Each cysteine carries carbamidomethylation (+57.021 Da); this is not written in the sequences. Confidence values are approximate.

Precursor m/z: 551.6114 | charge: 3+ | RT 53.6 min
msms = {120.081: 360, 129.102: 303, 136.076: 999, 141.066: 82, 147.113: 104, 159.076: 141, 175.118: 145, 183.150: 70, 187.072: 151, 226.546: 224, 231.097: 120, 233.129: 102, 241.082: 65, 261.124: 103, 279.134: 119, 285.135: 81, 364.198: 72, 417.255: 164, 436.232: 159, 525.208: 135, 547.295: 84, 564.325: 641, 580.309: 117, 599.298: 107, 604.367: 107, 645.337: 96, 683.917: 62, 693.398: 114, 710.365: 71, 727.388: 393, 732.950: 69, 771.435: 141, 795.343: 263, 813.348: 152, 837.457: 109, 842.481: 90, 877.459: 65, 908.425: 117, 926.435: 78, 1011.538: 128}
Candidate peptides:
1. EEFHVGNLYFNRK	0.99
Chemical formula: C76H109N21O21; Precursor error: +1.0 ppm; Bonds covered: 6 of 12; Protein match: L-glutamate gamma-semialdehyde dehydrogenase (Ferpe_1995, H9UEV0); Position in protein: 470-482; Precursor neutral mass: 1651.812 Da; Order taken from the database: E1-V5, G6-N7, N11-R12
Annotated peaks: Imm-F = 120.08, y1-H2O = 129.10, Imm-Y = 136.08, y1 = 147.11, a2 = 231.10, b2-H2O = 241.08, internal FH = 285.14, y5^2+ = 364.20, y3 = 417.26, b4-H2O = 525.21, y4-NH3 = 547.30, y4 = 564.33, y5-NH3 = 710.37, y5 = 727.39, b7-H2O = 795.34, b7 = 813.35, b8-H2O = 908.43, b8 = 926.44, y8 = 1011.54

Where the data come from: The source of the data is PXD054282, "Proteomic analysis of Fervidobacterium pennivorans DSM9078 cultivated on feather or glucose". Origin (species): Fervidobacterium pennivorans DSM 9078. Proteins were extracted by bead-beating, briefly run into SDS-PAGE as a single band, alkylated and digested with trypsin. Peptides were analysed on an Orbitrap Exploris 480 in data-dependent mode and quantified by spectral counting. The sample: strain: DSM 9078; genome: CP003260. The digest was prepared with trypsin. The instrument used was Orbitrap Exploris 480.